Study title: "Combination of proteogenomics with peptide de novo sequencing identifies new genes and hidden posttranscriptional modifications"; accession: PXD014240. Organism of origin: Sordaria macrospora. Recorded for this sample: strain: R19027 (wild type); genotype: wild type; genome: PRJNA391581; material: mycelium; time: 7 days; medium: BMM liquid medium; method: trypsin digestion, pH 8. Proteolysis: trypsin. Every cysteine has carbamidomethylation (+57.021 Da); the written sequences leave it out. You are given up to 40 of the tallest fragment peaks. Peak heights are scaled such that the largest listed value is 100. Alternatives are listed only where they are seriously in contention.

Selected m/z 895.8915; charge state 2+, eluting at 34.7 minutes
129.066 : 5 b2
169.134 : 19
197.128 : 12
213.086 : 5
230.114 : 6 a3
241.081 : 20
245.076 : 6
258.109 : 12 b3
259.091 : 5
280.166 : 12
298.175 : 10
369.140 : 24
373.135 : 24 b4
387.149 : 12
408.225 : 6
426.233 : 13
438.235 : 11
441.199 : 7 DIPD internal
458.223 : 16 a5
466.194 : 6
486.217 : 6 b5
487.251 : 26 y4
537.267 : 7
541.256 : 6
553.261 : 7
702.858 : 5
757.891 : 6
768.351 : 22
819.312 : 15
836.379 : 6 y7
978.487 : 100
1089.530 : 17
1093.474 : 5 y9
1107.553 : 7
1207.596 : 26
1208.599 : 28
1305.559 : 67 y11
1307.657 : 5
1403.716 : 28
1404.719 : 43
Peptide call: AGEDIPDEQYADPQDK
Assignment confidence: fairly confident
Mods: none
Formula: C75H111N19O32
Monoisotopic mass: 1789.7643 Da
Mass error: +2.3 ppm
Bonds covered: 7 of 15
Species: Sordaria macrospora
Precursor neutral mass: 1789.768 Da
Residues whose order the peaks leave open: A1-G2, P6-D7, E8-Q9, Y10-D12, P13-K16
Further peaks fit a co-eluting peptide: EEQPVTQPISQDYGAK/2 at m/z 895.43, with b2 (259.091), b3 (387.149), y4 (438.235), y5 (553.261), y7 (768.351), y9 (978.487), y11 (1207.596), y13 (1403.716)